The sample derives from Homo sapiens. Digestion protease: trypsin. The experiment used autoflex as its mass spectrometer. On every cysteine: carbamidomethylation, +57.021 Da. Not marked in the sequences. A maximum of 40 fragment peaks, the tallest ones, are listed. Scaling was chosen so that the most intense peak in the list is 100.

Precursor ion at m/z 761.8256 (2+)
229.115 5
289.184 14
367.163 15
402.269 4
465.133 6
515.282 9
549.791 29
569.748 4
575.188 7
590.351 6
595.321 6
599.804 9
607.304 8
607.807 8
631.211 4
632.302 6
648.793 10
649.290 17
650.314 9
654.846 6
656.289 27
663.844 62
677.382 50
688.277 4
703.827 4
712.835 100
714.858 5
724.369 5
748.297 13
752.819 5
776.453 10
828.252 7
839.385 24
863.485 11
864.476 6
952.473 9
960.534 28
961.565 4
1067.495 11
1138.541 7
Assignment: LDS(ph)S(ph)PSVSSTLAAK
Posterior probability: 99%
Alternatives: nothing close
Molecular formula: C57H101N15O29P2 | Share of listed intensity explained: 51% | Cleavages seen: 8 of 13 | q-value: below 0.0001 | Protein: Treacle protein (TCOF1, Q13428) | Location: 1225-1238 | Species: Homo sapiens | Neutral mass: 1521.637 Da | Order not fixed by the main ion series: L1-D2, S9-T10, A12-K14
Assigned peaks: 289.184 y3+, 402.269 y4+, 590.351 y6+, 677.382 y7+, 776.453 y8+, 863.485 y9+, 960.534 y10+, 229.115 b2+, 515.282 y11-H3PO4++, 656.289 y13-H3PO4++, 465.133 b4-H3PO4+, 748.297 b7-H3PO4+, 828.252 b7-H2O+, 712.835 p-H3PO4++, 752.819 p-H2O++